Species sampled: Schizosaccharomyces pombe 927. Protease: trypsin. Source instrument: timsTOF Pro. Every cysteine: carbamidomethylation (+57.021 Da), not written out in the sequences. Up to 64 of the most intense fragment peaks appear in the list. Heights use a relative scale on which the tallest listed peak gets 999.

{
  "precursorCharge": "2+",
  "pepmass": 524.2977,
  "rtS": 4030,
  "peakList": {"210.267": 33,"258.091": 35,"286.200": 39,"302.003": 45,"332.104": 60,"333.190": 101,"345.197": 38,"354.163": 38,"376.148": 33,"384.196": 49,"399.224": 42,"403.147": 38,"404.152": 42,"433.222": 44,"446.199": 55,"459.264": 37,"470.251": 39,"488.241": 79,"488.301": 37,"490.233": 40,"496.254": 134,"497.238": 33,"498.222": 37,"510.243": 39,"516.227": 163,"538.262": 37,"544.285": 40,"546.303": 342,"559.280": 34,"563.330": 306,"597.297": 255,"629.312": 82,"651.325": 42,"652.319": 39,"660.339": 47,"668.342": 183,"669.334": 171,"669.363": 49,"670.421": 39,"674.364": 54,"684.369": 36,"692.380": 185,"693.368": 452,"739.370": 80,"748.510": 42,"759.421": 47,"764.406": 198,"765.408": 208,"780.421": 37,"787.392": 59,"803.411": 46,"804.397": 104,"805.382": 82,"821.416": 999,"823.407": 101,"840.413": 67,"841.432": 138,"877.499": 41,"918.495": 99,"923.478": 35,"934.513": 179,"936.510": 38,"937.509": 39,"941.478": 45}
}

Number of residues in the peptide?
Its length is 11 residues.

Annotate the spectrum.
- 459.264: y5
- 546.303: y6 +S
- 693.368: y7 +F
- 764.406: y8 +A
- 877.499: y9 +L
- 934.513: y10 +G

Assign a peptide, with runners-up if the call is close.
LGLAFSGGGLR - probable; alternatively LGIAFSGGGLR - outside chance

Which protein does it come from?
Probable lysophospholipase 3 (plb3, O13857), residues 134 to 144 (shared; other genes: 1).